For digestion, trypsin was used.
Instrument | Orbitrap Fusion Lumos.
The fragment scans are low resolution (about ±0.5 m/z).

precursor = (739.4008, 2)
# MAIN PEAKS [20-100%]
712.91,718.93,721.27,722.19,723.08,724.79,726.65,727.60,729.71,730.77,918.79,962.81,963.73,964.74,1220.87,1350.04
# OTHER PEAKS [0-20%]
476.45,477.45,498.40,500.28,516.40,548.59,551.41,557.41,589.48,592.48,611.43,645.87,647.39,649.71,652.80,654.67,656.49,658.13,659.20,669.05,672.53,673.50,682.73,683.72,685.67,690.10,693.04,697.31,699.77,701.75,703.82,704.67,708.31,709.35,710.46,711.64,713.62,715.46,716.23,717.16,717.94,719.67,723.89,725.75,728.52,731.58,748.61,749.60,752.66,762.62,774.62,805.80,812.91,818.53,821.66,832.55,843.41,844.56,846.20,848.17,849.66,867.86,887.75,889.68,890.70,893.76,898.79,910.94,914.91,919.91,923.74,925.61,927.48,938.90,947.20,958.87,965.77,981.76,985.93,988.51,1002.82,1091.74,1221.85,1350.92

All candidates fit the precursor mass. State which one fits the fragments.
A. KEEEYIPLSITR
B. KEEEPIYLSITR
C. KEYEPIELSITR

B (KEEEPIYLSITR). b and y ions matched: 10 for A, 12 for B and 9 for C.

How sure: high, 99%
Interpreted peaks:
y4 476.45
b4-H2O 498.40
b4 516.40
y5 589.48
b6 726.65
prec-H2O++ 730.77
y6 752.66
b7 889.68
b7 M+1 890.70
y8 962.81
y8 M+1 963.73
b8 1002.82
y9 1091.74
y10 1220.87
y10 M+1 1221.85
y11 1350.04
y11 M+1 1350.92